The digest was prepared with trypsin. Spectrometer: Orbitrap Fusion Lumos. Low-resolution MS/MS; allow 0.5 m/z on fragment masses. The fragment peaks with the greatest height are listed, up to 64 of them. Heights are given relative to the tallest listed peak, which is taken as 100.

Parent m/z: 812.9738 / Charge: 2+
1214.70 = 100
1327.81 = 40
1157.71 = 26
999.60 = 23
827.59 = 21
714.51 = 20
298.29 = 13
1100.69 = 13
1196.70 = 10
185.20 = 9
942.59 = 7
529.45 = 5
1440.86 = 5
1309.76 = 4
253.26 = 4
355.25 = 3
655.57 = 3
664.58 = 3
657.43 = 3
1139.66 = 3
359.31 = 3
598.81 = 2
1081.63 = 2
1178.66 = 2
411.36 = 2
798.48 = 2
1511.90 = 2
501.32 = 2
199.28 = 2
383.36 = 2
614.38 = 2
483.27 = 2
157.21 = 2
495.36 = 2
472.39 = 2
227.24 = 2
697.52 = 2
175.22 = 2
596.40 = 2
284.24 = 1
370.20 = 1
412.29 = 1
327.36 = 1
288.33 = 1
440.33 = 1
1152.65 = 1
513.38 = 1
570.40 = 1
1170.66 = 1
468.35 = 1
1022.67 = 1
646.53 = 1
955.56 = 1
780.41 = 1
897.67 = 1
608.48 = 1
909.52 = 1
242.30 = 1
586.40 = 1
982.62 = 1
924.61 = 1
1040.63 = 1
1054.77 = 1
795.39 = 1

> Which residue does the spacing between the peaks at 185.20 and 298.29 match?
The spacing of 113.09 matches leucine or isoleucine (L/I), whose residue mass is 113.08.

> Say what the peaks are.
175.22 y(1) +R; 359.31 y(3) +AL; 472.39 y(4) +L; 529.45 y(5) +G; 657.43 y(6) +Q; 714.51 y(7) +G; 827.59 y(8) +I; 942.59 y(9) +D; 999.60 y(10) +G; 1100.69 y(11) +T; 1157.71 y(12) +G; 1214.70 y(13) +G; 1327.81 y(14) +L; 664.58 y(14)²⁺; 1440.86 y(15) +I; 185.20 b(2) +IA; 298.29 b(3) +I; 798.48 b(9); 1139.66 y(12)-H2O; 1196.70 y(13)-H2O; 598.81 y(13)-H2O²⁺; 1309.76 y(14)-H2O

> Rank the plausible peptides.
IAILGGTGDIGQGLALR
Reliability: confident
Not ruled out: none

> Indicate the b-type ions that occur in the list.
b2, b3 and b9.

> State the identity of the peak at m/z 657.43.
At m/z 657.43 the ion is y(6), which denotes the last 6 residues (QGLALR), charge 1+.

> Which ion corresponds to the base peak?
The annotation at m/z 1214.70 is y(13), which stands for the last 13 residues (GGTGDIGQGLALR), charge 1+.